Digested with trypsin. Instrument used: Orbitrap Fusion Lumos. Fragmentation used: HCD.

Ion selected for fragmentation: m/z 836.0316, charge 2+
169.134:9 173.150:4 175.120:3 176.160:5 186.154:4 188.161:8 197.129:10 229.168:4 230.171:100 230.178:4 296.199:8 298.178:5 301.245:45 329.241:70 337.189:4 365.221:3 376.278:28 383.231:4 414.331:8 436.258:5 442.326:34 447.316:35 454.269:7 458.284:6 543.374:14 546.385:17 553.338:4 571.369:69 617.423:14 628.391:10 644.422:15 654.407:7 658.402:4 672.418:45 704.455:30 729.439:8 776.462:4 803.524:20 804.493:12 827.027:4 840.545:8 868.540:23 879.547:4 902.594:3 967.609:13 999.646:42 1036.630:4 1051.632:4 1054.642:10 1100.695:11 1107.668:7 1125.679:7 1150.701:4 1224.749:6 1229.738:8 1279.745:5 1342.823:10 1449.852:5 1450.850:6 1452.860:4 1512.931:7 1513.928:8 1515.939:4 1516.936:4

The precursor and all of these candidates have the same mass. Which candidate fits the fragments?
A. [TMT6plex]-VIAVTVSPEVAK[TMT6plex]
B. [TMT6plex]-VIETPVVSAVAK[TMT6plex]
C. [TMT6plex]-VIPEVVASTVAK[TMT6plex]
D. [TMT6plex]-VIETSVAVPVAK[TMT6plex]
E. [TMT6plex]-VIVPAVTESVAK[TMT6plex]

The answer is B, [TMT6plex]-VIETPVVSAVAK[TMT6plex].

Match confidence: 99%
Interpreted peaks: {"y1": 376.28, "y2": 447.32, "y3": 546.39, "y4": 617.42, "y5": 704.46, "y6": 803.52, "y7": 902.59, "y8": 999.65, "y9": 1100.70, "y10": 1229.74, "y11": 1342.82, "b1": 329.24, "b2": 442.33, "b3": 571.37, "b4": 672.42, "b6": 868.54, "b7": 967.61, "b8": 1054.64, "b9": 1125.68, "b10": 1224.75, "b4-H2O": 654.41, "b8-H2O": 1036.63, "b9-H2O": 1107.67, "a1": 301.25, "a2": 414.33, "a3": 543.37, "a4": 644.42, "a6": 840.55, "p-H2O++": 827.03, "internal PV-CO": 169.13, "internal PV": 197.13, "internal PVV": 296.20, "internal TPV": 298.18, "internal PVVS": 383.23, "internal PVVSA": 454.27, "internal PVVSAV": 553.34, "intact tag": 230.17}